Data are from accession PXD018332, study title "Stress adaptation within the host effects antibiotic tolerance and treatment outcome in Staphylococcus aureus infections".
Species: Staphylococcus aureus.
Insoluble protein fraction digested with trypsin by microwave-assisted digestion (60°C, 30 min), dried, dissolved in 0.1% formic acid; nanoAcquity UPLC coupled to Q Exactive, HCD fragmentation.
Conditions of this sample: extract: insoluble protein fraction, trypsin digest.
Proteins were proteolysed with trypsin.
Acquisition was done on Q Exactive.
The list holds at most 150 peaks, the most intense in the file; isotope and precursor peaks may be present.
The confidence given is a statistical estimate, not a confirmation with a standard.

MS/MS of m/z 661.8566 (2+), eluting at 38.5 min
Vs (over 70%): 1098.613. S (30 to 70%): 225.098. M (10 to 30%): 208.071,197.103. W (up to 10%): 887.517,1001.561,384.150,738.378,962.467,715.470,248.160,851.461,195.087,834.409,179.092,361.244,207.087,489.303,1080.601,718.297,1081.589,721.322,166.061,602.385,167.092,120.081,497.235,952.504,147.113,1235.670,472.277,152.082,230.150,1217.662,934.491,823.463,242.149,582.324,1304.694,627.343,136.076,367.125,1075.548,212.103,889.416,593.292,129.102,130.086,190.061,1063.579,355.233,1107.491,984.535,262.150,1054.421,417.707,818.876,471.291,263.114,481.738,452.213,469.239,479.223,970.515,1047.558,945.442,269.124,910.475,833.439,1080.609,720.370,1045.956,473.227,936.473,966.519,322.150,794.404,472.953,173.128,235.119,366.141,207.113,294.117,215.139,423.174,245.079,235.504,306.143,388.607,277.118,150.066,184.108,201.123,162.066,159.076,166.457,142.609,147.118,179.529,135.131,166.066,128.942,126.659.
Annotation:
- y1-H2O, 129.102
- y1-NH3, 130.086
- y1, 147.113
- int PN-CO, 184.108
- a2, 197.103
- b2-H2O, 207.087
- int PN, 212.103
- int LT, 215.139
- b2, 225.098
- y2-H2O, 230.150
- int HP, 235.119
- int LQ, 242.149
- y2, 248.160
- int PNG, 269.124
- b3, 322.150
- int LLQ, 355.233
- y3, 361.244
- int PNGD, 384.150
- b8++, 417.707
- y4-H2O, 471.291
- y4-NH3, 472.277
- b9-NH3++, 473.227
- b9++, 481.738
- y4, 489.303
- int PNGDL, 497.235
- y5, 602.385
- y6, 715.470
- b7, 721.322
- b8, 834.409
- y8, 887.517
- b9-NH3, 945.442
- b9, 962.467
- y9-NH3, 984.535
- y9, 1001.561
- a10, 1047.558
- b10, 1075.548
- y10-H2O, 1080.601
- y10-NH3, 1081.589
- y10, 1098.613
- y11-H2O, 1217.662
- y11, 1235.670
Peptide call: SHPNGDLLQLTK
ID confidence: 0.99
Theoretical neutral mass: 1321.6990 Da
Precursor mass error: -0.3 ppm
Bond coverage: 10 of 11
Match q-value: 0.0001
Observed mass: 1321.699 Da
Order not shown by the fragments: G5-D6